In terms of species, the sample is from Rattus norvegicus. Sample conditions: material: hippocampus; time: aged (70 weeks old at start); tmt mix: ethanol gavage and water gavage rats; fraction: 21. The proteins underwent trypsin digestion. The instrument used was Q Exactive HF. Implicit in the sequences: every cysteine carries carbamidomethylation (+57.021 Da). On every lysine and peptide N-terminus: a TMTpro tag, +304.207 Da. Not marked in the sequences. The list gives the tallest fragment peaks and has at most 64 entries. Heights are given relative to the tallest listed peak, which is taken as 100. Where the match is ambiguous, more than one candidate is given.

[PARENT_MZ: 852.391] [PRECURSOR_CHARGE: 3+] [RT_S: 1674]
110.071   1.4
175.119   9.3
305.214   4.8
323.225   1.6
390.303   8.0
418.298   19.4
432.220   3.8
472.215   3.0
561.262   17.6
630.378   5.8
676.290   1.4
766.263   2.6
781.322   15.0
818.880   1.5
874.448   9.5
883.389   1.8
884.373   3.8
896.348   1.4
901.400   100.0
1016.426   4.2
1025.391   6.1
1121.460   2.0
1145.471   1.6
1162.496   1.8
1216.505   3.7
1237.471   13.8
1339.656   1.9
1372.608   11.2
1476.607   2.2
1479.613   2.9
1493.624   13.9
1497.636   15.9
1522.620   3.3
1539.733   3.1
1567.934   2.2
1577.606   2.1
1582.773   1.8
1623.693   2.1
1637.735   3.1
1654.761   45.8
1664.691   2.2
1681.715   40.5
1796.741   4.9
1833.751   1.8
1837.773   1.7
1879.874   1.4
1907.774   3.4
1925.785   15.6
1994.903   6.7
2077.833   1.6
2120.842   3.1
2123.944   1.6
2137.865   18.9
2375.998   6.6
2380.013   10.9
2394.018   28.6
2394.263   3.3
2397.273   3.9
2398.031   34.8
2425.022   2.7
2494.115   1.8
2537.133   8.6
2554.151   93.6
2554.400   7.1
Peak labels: y1+ = 175.119; y3+ = 432.220; y4+ = 561.262; y5+ = 676.290; y7+ = 901.400; y8+ = 1016.426; y9+ = 1145.471; y10+ = 1216.505; y11+ = 1372.608; y14+ = 1681.715; y15+ = 1796.741; y16+ = 1925.785; y18+ = 2137.865; b1+ = 418.298; b3+ = 630.378; b5+ = 874.448; b9+ = 1339.656; b11+ = 1539.733; b12+ = 1654.761; b14+ = 1879.874; b15+ = 1994.903; b16+ = 2123.944; y7-H2O+ = 883.389; y7-NH3+ = 884.373; y14-NH3+ = 1664.691; y16-H2O+ = 1907.774; y18-NH3+ = 2120.842; b12-NH3+ = 1637.735; b12-H2O++ = 818.880; a1+ = 390.303; int. DRAE = 472.215; Imm-H = 110.071; tag ion = 305.214
Peptide call: IPDEN(+0.98)GHDRAEDPQDEQER (confident, 99%)
Mods: deamidation on N5 | Elemental formula: C97[13C]7H160N30[15N]2O43 | Explained intensity: 55% | Cleavages seen: 13 of 18 | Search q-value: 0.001 | Precursor neutral mass: 2554.151 Da